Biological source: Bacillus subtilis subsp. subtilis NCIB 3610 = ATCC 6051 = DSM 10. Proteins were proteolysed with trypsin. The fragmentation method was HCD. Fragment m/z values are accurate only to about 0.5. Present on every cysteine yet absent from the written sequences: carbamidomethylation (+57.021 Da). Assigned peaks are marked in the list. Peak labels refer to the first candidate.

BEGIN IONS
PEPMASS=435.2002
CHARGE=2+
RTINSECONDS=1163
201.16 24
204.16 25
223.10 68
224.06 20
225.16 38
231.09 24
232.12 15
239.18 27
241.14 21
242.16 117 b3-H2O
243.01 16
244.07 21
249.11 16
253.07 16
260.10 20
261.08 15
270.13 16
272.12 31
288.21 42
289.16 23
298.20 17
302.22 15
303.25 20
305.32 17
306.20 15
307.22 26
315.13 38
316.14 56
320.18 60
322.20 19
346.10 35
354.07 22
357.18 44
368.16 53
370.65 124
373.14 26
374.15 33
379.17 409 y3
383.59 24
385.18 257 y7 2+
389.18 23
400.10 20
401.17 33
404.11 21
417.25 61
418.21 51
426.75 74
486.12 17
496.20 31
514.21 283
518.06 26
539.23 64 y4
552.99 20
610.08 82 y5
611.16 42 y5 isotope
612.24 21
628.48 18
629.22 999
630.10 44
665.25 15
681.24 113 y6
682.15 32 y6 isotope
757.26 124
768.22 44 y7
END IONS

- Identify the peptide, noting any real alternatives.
  * TSAACGFR, probability 0.98

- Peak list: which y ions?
  y3, y4, y5, y6 and y7.

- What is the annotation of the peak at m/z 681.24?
  The peak at m/z 681.24 comes from y6, that is, the last 6 residues (AACGFR), charge 1+.